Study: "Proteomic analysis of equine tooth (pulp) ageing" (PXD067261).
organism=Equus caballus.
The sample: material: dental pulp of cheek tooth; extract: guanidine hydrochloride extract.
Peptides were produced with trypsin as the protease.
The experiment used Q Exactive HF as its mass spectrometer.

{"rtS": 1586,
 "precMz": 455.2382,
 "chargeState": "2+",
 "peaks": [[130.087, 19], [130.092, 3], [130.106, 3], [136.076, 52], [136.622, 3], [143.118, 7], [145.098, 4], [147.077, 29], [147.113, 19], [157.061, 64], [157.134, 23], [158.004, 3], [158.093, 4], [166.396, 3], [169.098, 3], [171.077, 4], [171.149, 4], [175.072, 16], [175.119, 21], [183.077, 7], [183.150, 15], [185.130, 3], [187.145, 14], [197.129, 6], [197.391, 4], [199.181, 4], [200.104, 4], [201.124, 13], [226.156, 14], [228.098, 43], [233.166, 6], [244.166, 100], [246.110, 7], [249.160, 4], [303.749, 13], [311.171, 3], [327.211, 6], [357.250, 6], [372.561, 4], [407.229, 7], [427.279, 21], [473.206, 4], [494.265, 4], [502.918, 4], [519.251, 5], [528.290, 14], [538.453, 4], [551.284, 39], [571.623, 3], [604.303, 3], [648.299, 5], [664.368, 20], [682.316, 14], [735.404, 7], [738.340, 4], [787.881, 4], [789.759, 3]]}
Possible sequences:
  SSALGSYPK, 0.99
Elemental formula: C40H64N10O14 | Calculated mass: 908.4603 Da | Explained intensity: 65% | Backbone bonds with an ion: 7 of 8
Peak annotations: 147.113: y1 +K | 244.166: y2 +P | 407.229: y3 +Y | 494.265: y4 +S | 551.284: y5 +G | 664.368: y6 +L | 735.404: y7 +A | 175.072: b2 +SS | 246.110: b3 +A | 130.087: y1-NH3 | 226.156: y2-H2O | 157.061: b2-H2O | 228.098: b3-H2O | 648.299: b7-H2O | 147.077: a2 | 157.134: internal-AL-CO | 185.130: internal-AL | 136.076: Imm-Y